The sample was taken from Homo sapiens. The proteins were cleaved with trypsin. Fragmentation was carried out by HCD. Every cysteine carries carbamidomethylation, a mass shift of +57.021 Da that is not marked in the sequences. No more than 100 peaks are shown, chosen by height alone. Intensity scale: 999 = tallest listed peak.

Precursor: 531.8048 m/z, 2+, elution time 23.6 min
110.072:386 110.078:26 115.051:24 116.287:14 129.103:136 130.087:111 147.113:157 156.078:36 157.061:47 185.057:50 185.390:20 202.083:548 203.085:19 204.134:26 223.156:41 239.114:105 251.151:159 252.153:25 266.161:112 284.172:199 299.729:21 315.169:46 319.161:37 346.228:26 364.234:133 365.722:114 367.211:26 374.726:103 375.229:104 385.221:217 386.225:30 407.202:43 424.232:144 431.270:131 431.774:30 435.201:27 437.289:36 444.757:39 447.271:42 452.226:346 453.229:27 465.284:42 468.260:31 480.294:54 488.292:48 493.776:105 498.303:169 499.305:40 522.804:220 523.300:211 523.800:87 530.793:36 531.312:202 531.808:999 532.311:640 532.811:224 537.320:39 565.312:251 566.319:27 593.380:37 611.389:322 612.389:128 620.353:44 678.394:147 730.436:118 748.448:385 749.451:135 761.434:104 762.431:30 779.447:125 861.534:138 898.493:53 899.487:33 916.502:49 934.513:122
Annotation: Imm-H 110.072 | y1-H2O+ 129.103 | y1-NH3+ 130.087 | y1+ 147.113 | b2-NH3+ 185.057 | b2+ 202.083 | b2+ isotope 203.085 | int. LH-CO 223.156 | int. TH 239.114 | int. LH 251.151 | int. LH isotope 252.153 | y2-H2O+ 266.161 | y2+ 284.172 | b3+ 315.169 | int. LHL 364.234 | y6-H2O++ 365.722 | y3-H2O+ 367.211 | y6++ 374.726 | y3+ 385.221 | y3+ isotope 386.225 | a4+ 424.232 | y7++ 431.270 | y7++ isotope 431.774 | b4-NH3+ 435.201 | b4+ 452.226 | b4+ isotope 453.229 | int. HLIT 465.284 | y4-H2O+ 480.294 | y8++ 488.292 | y4+ 498.303 | y4+ isotope 499.305 | precursor-H2O++ 522.804 | precursor++ 531.808 | precursor++ isotope 532.311 | precursor++ 2nd isotope 532.811 | b5+ 565.312 | b5+ isotope 566.319 | y5-H2O+ 593.380 | y5+ 611.389 | y5+ isotope 612.389 | b6+ 678.394 | y6-H2O+ 730.436 | y6+ 748.448 | y6+ isotope 749.451 | b7-H2O+ 761.434 | b7-H2O+ isotope 762.431 | b7+ 779.447 | y7+ 861.534 | b8-H2O+ 898.493 | b8+ 916.502
Suggested sequence: SNLHLITHK
Confidence in the match: very high, 99%
Modified residues: none
Molecular formula: C47H79N15O13
Error: -2.9 ppm
Matched intensity: 84%
Cleavages seen: 8 of 8
Protein: Zinc finger protein 597 (ZNF597, Q96LX8)
Location: 408-416
Species: Homo sapiens
Order not shown by the fragments: none